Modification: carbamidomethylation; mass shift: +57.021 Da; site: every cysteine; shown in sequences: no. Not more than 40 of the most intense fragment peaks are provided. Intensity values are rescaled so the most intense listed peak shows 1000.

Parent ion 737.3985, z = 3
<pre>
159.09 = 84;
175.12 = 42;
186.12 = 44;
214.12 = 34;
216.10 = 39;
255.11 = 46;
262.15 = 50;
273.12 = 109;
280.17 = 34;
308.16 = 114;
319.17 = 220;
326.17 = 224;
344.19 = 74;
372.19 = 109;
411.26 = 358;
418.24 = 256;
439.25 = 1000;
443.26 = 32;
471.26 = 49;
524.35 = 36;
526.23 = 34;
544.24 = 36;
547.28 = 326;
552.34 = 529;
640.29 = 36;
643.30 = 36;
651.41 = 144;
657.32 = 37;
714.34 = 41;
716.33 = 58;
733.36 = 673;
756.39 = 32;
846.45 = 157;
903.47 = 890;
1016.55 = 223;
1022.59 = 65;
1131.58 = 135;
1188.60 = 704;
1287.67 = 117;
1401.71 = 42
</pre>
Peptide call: (pyro)-QTLLLVGTNVGDIGLWEVGSR (prob. 99%)
Mods: cyclisation to pyroglutamate on the N-terminus; Formula: C99H160N26O31; Calculated mass: 2209.1743 Da; Error: -0.3 ppm; Bonds covered: 17 of 20; Order not fixed by the main ion series: Q1-L3, G7-T8
Assigned peaks: 159.09 is imm. W; 175.12 is y1; 186.12 is int(NV-CO); 214.12 is int(NV); 216.10 is int(TN); 255.11 is int(GTN-H2O); 262.15 is y2; 273.12 is int(GTN); 308.16 is b3-H2O; 319.17 is y3; 326.17 is b3; 372.19 is int(VGTN); 411.26 is a4; 418.24 is y4; 439.25 is b4; 524.35 is a5; 547.28 is y5; 552.34 is b5; 651.41 is b6; 716.33 is y6-NH3; 733.36 is y6; 846.45 is y7; 903.47 is y8; 1016.55 is y9; 1022.59 is b10; 1131.58 is y10; 1188.60 is y11; 1287.67 is y12; 1401.71 is y13

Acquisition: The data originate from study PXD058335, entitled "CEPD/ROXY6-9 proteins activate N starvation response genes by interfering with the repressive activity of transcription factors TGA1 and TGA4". Sample: Arabidopsis thaliana. The sample: strain: Col-0; material: root; treatment: biotin 150 µM, 1 h; extract: streptavidin pull-down of biotinylated proteins. The protease used was trypsin. Source instrument: Q Exactive HF. The peak lists were processed by MaxQuant, which moves fragments of known charge to their 1+ m/z.